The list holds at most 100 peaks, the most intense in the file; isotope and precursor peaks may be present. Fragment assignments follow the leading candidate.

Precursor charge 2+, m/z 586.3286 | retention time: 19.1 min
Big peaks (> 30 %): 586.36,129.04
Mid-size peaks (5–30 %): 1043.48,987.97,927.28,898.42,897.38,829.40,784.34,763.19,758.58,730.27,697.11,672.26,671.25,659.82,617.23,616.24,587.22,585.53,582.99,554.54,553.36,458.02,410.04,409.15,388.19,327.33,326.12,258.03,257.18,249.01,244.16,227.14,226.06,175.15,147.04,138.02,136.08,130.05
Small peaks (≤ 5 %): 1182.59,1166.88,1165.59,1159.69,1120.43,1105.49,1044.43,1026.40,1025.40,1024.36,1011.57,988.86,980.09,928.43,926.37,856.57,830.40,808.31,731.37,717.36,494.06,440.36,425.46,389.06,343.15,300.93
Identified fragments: 129.04 y1-H2O | 147.04 y1 | 226.06 b2-H2O | 244.16 b2 | 257.18 y2-H2O | 326.12 b3-NH3 | 343.15 b3 | 388.19 y3 | 616.24 y5 | 730.27 y6 | 784.34 b7 | 829.40 y7 | 830.40 y7 isotope | 897.38 b8 | 928.43 y8 | 1026.40 y9-NH3 | 1043.48 y9 | 1044.43 y9 isotope
Match: KDVVNPMIQK
Assignment confidence: 99%
Competing matches: none close
Modified residues: none
Mass error: -0.4 ppm
Bonds covered: 8 of 9
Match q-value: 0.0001
Observed mass: 1170.643 Da

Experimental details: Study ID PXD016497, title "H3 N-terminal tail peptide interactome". Derived from Xenopus laevis. Digestion was done with trypsin. Acquired on Orbitrap Fusion with HCD. Fragments were measured at unit resolution, so match them within 0.5 m/z.